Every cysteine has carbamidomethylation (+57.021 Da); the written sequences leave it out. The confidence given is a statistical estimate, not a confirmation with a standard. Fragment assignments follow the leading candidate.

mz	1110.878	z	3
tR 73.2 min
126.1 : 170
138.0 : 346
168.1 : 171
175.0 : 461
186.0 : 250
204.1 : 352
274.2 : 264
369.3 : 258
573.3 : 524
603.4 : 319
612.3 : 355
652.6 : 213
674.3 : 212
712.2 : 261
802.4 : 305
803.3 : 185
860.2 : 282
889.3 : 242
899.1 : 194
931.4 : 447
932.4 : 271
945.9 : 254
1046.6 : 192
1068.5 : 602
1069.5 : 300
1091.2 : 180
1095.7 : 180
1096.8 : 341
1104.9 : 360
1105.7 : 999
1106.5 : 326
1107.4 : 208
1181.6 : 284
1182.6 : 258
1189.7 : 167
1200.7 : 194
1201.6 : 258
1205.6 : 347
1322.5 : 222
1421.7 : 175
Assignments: y1 +R = 175.0; y5 = 573.3; y6 +T = 674.3; y7 +K = 802.4; y8 +E = 931.4; y9 +H = 1068.5; y10 +L = 1181.6; y15++ = 899.1; b7 = 860.2; b10++ +YLS = 612.3; b11 +V = 1322.5; b12 +V = 1421.7; b15++ +LNQ[Deamidated] = 889.3; b16++ +L = 945.9; b20++ = 1200.7; p-H2O+++ = 1104.9; y7 isotope = 803.3; y8 isotope = 932.4; y9 isotope = 1069.5; y10 isotope = 1182.6
Best candidate: RMPCAEDYLSVVLNQ[Deamidated]LCVLHEKTPVSDR (prob. 25%) or RMPCAEDYLSVVLN[Deamidated]QLCVLHEKTPVSDR (prob. 10%)
Localization is not certain.
Neutral mass: 3329.612 Da

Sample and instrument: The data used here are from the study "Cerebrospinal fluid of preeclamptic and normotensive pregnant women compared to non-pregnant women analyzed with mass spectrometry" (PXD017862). Sample: Homo sapiens. The proteins were cleaved with trypsin. Instrument: Orbitrap Fusion Lumos, HCD. Fragments were measured at unit resolution, so match them within 0.5 m/z.